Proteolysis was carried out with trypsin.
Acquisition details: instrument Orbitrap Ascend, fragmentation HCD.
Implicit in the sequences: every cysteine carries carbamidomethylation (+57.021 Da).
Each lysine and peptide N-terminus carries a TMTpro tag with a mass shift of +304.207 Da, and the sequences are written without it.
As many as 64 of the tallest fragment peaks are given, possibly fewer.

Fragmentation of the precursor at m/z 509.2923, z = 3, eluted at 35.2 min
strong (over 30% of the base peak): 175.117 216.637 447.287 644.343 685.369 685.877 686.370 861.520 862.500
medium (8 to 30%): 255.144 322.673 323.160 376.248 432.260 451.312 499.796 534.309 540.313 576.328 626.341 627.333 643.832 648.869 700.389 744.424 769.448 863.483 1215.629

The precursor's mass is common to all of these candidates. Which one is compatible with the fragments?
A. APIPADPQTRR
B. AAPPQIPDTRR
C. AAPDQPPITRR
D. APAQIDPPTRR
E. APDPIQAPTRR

The answer is B.

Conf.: secure
Explained peaks:
175.117	y1
216.637	y3^2
322.673	y5^2
376.248	b1
432.260	y3
447.287	b2
626.341	y5-H2O
644.343	y5
769.448	b5